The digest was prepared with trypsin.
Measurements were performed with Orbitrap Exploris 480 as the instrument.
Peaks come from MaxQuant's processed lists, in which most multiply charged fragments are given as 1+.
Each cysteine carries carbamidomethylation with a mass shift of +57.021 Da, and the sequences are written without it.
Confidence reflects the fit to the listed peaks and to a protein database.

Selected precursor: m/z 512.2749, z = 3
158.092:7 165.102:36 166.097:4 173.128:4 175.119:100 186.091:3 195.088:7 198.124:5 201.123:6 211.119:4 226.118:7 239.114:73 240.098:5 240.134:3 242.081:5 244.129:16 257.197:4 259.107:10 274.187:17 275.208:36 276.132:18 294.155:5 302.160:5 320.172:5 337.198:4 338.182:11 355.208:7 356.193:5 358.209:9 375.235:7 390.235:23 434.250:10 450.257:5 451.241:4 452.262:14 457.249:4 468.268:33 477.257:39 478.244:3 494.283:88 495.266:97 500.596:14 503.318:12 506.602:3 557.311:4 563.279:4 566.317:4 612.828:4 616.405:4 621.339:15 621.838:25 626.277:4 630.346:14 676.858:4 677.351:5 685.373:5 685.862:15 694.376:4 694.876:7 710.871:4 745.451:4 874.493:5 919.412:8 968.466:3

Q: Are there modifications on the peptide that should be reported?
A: Modified: yes (deamidation on N10).

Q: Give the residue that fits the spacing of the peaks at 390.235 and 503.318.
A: Observed 113.083, residue mass 113.084, matched to leucine or isoleucine (L/I).

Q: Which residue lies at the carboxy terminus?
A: Lysine, written K.

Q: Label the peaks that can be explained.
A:
257.197,y2-18
259.107,b2-17
275.208,y2
276.132,b2
390.235,y3
503.318,y4
506.602,p-17^3
557.311,y9-18^2
566.317,y9^2
616.405,y5
621.339,y10-18^2
621.838,y10-17^2
630.346,y10^2
685.373,y11-18^2
694.376,y11^2
745.451,y6
874.493,y7
919.412,b7

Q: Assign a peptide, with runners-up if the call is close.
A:
  FQQEKEELIN[Deamidated]KK (confidence 99%)